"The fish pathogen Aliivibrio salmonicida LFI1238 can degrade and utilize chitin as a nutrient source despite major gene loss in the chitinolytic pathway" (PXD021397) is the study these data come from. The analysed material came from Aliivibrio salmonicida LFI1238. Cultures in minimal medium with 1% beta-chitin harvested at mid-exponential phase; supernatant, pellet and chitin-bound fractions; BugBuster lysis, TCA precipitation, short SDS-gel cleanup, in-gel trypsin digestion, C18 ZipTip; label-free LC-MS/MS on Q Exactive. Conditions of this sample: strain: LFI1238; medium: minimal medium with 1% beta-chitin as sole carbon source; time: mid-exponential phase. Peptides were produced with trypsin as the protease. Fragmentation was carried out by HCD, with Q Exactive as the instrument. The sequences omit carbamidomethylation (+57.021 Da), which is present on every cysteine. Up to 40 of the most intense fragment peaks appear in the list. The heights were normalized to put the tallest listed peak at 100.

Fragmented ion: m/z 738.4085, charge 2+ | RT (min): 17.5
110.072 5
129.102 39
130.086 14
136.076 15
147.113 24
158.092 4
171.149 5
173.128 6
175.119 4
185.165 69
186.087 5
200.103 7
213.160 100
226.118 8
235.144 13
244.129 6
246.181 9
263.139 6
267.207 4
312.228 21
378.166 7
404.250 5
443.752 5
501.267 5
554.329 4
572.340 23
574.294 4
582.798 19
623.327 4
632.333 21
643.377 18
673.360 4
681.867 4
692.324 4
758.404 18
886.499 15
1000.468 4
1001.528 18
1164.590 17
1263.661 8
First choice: LVVYDKDAPAGTVK
How sure: secure
Modifications: none
Formula: C67H110N16O21
Theoretical neutral mass: 1474.8031 Da
Intensity explained: 91%
Cleavages seen: 11 of 13
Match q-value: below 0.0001
From protein: DNA-directed RNA polymerase subunit beta (rpoB, B6ENR3)
Residues: 102-115
Organism: Aliivibrio salmonicida
Identified fragments: y1-H2O (129.102), y1-NH3 (130.086), Imm-Y (136.076), y1 (147.113), a2 (185.165), b2 (213.160), internal PAG (226.118), internal VY-CO (235.144), internal DK (244.129), y2 (246.181), internal VY (263.139), b3 (312.228), internal VYD (378.166), y4 (404.250), y9^2 (443.752), b9^2 (501.267), y6-H2O (554.329), y6 (572.340), y11^2 (582.798), y12-H2O^2 (623.327), y12^2 (632.333), y7 (643.377), y13-NH3^2 (673.360), y13^2 (681.867), y8 (758.404), y9 (886.499), b9 (1001.528), y11 (1164.590), y12 (1263.661)